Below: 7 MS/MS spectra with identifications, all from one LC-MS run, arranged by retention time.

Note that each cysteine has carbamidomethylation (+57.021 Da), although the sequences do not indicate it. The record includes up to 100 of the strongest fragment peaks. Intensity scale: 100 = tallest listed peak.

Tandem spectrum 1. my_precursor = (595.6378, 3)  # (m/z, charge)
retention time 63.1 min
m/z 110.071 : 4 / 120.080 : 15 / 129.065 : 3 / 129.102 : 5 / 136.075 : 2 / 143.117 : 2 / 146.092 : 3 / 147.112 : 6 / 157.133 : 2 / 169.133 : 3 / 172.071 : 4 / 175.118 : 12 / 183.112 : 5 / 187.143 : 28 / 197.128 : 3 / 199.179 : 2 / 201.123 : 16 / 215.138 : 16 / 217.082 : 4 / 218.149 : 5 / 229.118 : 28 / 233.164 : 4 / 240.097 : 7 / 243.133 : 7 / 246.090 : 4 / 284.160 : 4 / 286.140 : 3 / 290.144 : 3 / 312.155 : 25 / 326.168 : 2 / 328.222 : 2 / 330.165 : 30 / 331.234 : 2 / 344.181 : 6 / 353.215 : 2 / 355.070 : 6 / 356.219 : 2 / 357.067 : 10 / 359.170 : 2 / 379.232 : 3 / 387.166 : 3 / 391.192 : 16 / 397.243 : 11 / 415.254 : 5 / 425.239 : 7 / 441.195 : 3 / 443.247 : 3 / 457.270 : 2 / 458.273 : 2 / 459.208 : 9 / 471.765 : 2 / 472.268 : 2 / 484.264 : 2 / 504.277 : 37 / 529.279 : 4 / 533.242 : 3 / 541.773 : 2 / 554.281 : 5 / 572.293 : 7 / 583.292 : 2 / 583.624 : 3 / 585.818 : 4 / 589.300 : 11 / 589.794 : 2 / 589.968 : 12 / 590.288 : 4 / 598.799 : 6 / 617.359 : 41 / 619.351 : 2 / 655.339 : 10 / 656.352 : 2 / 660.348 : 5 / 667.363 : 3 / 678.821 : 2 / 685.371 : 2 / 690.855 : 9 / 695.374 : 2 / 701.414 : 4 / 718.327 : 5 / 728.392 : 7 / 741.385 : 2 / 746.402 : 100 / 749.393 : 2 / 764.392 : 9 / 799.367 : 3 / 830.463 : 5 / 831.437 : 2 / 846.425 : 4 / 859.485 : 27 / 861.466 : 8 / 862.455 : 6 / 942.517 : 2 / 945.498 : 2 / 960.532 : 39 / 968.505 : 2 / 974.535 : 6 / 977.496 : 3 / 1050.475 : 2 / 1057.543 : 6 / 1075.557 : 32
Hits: {"QQFALNDHELQELAK as its M+1 isotope": 0.99}
Share of listed intensity explained: 17%
Ion assignments: 110.071 = immonium H; 120.080 = immonium F; 129.102 = y1-H2O; 147.112 = y1; 201.123 = y2-NH3; 218.149 = y2; 240.097 = b2-NH3; 331.234 = y3; 387.166 = b3-NH3; 443.247 = y4-NH3; 484.264 = y8++; 533.242 = b9-H2O++; 541.773 = y9++; 589.300 = parent-H2O+++; 589.794 = b10-H2O++; 590.288 = y10-NH3++; 598.799 = b10++; 655.339 = y11++; 690.855 = y12++; 701.414 = y6; 718.327 = b12-H2O++; 764.392 = y13++; 799.367 = b7-H2O; 830.463 = y7

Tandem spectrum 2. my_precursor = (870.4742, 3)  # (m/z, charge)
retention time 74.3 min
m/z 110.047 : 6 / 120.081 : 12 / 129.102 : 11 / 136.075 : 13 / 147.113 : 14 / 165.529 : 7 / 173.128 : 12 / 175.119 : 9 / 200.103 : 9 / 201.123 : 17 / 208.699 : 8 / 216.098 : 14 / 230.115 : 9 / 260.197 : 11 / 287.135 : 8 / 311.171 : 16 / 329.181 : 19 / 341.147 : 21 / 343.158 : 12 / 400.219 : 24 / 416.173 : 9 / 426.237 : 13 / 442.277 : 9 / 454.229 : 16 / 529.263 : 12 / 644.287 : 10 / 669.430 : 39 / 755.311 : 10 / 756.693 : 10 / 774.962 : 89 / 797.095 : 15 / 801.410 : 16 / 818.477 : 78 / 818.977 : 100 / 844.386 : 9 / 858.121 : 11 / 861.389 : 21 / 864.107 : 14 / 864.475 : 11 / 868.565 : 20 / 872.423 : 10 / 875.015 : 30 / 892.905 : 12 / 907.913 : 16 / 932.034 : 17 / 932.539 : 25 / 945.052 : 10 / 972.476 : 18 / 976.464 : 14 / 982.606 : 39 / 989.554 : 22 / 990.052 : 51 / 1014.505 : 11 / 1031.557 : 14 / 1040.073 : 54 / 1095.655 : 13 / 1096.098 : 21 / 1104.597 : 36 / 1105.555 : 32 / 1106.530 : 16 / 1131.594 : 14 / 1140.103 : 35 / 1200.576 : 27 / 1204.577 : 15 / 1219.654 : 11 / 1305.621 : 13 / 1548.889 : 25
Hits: {"LSQAETDNLSPQDLINAKPVAAAIK as its M+2 isotope": 0.99}
Share of listed intensity explained: 70%
Ion assignments: 129.102 = y1-H2O; 147.113 = y1; 173.128 = a2; 200.103 = internal QA; 201.123 = b2; 216.098 = internal SQ; 260.197 = y2; 287.135 = internal SQA; 311.171 = b3-H2O; 329.181 = b3; 341.147 = internal PQD; 343.158 = internal DNL; 400.219 = b4; 426.237 = internal LSPQ; 454.229 = internal PQDL; 529.263 = b5; 669.430 = y7; 774.962 = y15++; 818.477 = y16++; 818.977 = y16++ isotope; 868.565 = y9; 875.015 = y17++; 932.034 = y18++; 932.539 = y18++ isotope; 972.476 = b9; 982.606 = y10; 989.554 = y19++; 990.052 = y19++ isotope; 1031.557 = y20-NH3++; 1040.073 = y20++; 1096.098 = y21-NH3++; 1104.597 = y21++; 1131.594 = y22-NH3++; 1140.103 = y22++; 1548.889 = y15

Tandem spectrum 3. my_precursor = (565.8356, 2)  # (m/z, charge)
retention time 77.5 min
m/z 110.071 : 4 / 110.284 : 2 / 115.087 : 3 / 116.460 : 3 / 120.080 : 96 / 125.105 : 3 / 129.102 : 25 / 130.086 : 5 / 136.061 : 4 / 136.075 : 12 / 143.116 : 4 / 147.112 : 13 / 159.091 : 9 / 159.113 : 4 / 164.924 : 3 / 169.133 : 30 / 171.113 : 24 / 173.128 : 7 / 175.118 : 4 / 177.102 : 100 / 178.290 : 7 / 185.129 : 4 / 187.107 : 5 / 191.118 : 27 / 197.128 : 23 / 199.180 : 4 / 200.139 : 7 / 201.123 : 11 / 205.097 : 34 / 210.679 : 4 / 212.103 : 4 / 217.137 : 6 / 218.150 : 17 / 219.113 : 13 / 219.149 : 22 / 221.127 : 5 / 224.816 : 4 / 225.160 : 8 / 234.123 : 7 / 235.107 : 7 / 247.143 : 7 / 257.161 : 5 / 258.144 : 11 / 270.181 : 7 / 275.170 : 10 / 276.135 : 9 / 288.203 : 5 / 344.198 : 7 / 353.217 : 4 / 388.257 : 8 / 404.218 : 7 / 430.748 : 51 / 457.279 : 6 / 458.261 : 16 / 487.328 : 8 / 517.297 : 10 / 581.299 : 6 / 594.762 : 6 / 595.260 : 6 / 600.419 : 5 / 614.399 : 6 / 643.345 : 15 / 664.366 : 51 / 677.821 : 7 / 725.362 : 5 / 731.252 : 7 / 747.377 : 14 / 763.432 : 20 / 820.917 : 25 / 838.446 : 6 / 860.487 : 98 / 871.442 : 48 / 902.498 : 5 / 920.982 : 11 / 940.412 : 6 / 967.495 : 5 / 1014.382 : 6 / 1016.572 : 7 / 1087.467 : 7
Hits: {"IGVPVFLADAK as its M+1 isotope": 0.99}
Share of listed intensity explained: 43%
Ion assignments: 120.080 = immonium F; 129.102 = y1-H2O; 130.086 = y1-NH3; 143.116 = a2; 147.112 = y1; 171.113 = b2; 200.139 = y2-H2O; 201.123 = y2-NH3; 218.150 = y2; 270.181 = b3; 344.198 = internal PVF; 353.217 = internal GVPV; 404.218 = y4; 430.748 = y8++; 457.279 = internal PVFL; 517.297 = y5; 643.345 = internal PVFLAD; 664.366 = y6; 763.432 = y7; 860.487 = y8; 1016.572 = y10

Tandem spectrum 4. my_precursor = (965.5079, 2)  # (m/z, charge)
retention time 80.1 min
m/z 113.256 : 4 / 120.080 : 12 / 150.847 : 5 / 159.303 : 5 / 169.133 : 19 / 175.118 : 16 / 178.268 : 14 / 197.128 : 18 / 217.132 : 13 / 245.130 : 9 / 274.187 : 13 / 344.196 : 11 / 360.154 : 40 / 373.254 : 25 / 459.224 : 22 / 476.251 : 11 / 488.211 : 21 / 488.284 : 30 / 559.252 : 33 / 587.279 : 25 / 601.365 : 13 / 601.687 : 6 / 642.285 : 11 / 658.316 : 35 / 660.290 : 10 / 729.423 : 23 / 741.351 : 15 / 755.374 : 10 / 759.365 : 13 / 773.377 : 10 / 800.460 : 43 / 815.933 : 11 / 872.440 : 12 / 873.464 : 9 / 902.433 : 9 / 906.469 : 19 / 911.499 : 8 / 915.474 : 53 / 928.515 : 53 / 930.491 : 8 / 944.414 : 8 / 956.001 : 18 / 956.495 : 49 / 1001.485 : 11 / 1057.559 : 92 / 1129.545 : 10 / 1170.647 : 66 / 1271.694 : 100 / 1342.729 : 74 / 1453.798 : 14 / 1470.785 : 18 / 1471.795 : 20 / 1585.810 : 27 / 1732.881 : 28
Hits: {"VPFDQATLEQAQIDVVR as its M+1 isotope": 0.99}
Share of listed intensity explained: 88%
Ion assignments: 120.080 = immonium F; 169.133 = a2; 175.118 = y1; 197.128 = b2; 217.132 = internal PF-CO; 245.130 = internal PF; 274.187 = y2; 344.196 = b3; 360.154 = internal PFD; 373.254 = y3; 459.224 = b4; 488.211 = internal PFDQ; 488.284 = y4; 559.252 = internal PFDQA; 587.279 = b5; 601.365 = y5; 658.316 = b6; 729.423 = y6; 741.351 = b7-H2O; 759.365 = b7; 800.460 = y7; 872.440 = b8; 906.469 = y16-H2O++; 911.499 = y8-NH3; 915.474 = y16++; 928.515 = y8; 956.001 = parent-H2O++; 956.495 = parent-NH3++; 1001.485 = b9; 1057.559 = y9; 1129.545 = b10; 1170.647 = y10; 1271.694 = y11; 1342.729 = y12; 1470.785 = y13; 1471.795 = y13 isotope; 1585.810 = y14; 1732.881 = y15

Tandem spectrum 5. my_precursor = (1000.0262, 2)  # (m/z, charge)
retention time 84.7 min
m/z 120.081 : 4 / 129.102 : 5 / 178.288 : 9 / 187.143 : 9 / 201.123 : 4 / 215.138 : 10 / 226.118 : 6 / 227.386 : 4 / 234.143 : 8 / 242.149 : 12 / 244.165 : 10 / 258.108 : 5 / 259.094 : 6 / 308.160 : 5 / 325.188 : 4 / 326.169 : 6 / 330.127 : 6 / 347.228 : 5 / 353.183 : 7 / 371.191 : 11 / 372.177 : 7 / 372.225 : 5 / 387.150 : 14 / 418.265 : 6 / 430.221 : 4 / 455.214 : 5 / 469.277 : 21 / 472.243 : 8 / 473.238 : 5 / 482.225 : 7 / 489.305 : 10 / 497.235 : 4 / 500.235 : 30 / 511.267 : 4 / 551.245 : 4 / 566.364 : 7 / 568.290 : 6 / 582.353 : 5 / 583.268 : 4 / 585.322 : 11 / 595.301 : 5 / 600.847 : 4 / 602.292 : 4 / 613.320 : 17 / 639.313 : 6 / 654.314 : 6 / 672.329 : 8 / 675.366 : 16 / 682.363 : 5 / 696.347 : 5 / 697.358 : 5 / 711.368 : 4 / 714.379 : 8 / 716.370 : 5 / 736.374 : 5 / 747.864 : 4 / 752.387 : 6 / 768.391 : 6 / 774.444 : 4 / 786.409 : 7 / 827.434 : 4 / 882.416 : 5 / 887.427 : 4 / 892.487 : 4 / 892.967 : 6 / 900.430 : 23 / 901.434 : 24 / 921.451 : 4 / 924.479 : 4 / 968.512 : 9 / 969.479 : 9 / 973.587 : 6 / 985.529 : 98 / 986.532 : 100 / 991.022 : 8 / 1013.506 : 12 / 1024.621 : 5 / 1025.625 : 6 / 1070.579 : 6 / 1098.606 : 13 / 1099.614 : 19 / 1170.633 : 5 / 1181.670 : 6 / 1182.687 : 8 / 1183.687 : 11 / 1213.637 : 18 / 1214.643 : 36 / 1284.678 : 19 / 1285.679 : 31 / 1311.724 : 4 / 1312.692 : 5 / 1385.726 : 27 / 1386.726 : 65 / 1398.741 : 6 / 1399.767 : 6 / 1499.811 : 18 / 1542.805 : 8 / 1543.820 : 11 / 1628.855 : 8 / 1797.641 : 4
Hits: {"LGAEEITADIPNVGEAALSK as its M+1 isotope": 0.99}
Share of listed intensity explained: 64%
Ion assignments: 129.102 = y1-H2O; 234.143 = y2; 242.149 = b3; 258.108 = internal GAE; 325.188 = internal IPN; 326.169 = internal DIP; 330.127 = internal AEE; 347.228 = y3; 353.183 = b4-H2O; 371.191 = b4; 372.177 = internal EEI; 387.150 = internal GAEE; 418.265 = y4; 482.225 = b5-H2O; 489.305 = y5; 497.235 = internal PNVGE; 500.235 = b5; 585.322 = a6; 595.301 = b6-H2O; 613.320 = b6; 675.366 = y7; 696.347 = b7-H2O; 774.444 = y8; 882.416 = b9-H2O; 900.430 = b9; 901.434 = b9 isotope; 968.512 = y10-NH3; 985.529 = y10; 986.532 = y10 isotope; 1013.506 = b10; 1098.606 = y11; 1099.614 = y11 isotope; 1213.637 = y12; 1214.643 = y12 isotope; 1284.678 = y13; 1285.679 = y13 isotope; 1385.726 = y14; 1386.726 = y14 isotope

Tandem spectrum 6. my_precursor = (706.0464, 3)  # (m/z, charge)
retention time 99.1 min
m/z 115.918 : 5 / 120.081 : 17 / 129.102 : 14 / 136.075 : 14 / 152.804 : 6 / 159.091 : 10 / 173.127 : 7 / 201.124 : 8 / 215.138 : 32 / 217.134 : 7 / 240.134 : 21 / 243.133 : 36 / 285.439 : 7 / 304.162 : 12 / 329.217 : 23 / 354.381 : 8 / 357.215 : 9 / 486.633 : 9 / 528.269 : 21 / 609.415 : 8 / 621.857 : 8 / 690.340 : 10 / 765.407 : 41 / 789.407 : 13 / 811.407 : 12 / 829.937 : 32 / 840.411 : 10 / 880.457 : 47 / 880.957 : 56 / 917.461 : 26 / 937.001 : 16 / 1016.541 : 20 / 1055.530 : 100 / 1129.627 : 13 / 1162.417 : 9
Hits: {"ELITEGTELLVQVEKEER as its M+1 isotope": 0.99}
Share of listed intensity explained: 54%
Ion assignments: 215.138 = a2; 243.133 = b2; 304.162 = y2; 357.215 = internal VEK; 621.857 = y10++; 690.340 = y5; 765.407 = y13++; 789.407 = y6; 829.937 = y14++; 880.457 = y15++; 880.957 = y15++ isotope; 917.461 = y7; 937.001 = y16++; 1016.541 = y8; 1129.627 = y9

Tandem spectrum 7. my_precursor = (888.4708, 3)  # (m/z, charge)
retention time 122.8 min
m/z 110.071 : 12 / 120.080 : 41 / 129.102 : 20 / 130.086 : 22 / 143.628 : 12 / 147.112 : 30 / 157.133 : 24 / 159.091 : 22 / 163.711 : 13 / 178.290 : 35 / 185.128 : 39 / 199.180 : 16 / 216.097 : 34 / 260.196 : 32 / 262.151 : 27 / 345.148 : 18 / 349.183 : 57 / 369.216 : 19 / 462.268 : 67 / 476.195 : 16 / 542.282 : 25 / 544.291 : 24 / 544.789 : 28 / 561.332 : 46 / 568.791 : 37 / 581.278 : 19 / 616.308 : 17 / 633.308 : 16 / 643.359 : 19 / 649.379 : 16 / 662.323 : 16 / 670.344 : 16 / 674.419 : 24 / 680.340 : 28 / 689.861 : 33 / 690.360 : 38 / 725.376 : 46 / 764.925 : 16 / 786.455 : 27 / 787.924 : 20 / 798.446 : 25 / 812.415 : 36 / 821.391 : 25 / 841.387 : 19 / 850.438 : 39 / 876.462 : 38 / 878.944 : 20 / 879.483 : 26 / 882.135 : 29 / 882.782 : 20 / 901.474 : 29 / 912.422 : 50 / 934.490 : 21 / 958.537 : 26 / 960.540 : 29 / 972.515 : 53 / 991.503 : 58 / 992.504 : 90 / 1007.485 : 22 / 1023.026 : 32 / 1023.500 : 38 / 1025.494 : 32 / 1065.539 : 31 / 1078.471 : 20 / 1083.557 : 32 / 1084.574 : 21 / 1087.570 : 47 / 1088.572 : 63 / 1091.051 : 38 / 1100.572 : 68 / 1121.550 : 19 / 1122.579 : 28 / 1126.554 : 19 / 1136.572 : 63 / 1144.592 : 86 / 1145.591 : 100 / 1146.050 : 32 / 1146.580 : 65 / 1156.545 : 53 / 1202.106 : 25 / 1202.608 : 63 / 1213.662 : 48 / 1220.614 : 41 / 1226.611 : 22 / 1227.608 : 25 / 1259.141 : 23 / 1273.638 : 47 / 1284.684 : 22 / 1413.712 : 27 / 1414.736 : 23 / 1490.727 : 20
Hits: {"IPTVAHSLDMALEALQADHEFLLK as its M+1 isotope": 0.99}
Share of listed intensity explained: 34%
Ion assignments: 110.071 = immonium H; 120.080 = immonium F; 129.102 = y1-H2O; 130.086 = y1-NH3; 147.112 = y1; 260.196 = y2; 542.282 = y9-NH3++; 568.791 = b11++; 649.379 = y5; 689.861 = b13++; 690.360 = b13++ isotope; 725.376 = b14++; 786.455 = y6; 850.438 = y23+++; 882.135 = parent-H2O+++; 901.474 = y7; 934.490 = b9; 972.515 = y8; 1065.539 = b10; 1083.557 = y9-NH3; 1091.051 = y19++; 1100.572 = y9; 1126.554 = y20++; 1136.572 = b11; 1202.106 = b22++; 1202.608 = b22++ isotope; 1213.662 = y10; 1226.611 = y22++; 1284.684 = y11; 1413.712 = y12

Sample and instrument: Enzymatic digestion was performed using trypsin. How were the spectra acquired? On LTQ Orbitrap, using HCD.